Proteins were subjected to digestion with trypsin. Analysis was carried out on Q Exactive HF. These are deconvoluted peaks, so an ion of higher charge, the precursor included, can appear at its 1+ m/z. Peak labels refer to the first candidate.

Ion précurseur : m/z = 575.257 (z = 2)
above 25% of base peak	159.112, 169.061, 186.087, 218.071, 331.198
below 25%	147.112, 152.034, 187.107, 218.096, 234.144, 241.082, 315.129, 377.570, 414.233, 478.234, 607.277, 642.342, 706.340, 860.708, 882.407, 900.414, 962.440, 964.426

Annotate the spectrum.
ion	m/z
y1 +K	147.11
y2 +S	234.14
y3 +P	331.20
y4 +M[Oxidation]	478.23
y5 +E	607.28
y6 +V	706.34
y8 +EE	964.43
b2 +GQ	186.09
b3 +E	315.13
y4-CH4SO	414.23
y6-CH4SO	642.34
b2-NH3	169.06

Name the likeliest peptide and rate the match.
{"GQEEVEM[Oxidation]PSK": 0.99}

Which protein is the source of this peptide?
Protein RRP5 homolog (PDCD11, Q14690), residues 1446 to 1455.

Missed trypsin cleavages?
Missed sites: 0.

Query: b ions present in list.
b2 and b3.

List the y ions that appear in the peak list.
y1, y2, y3, y4, y5, y6 and y8.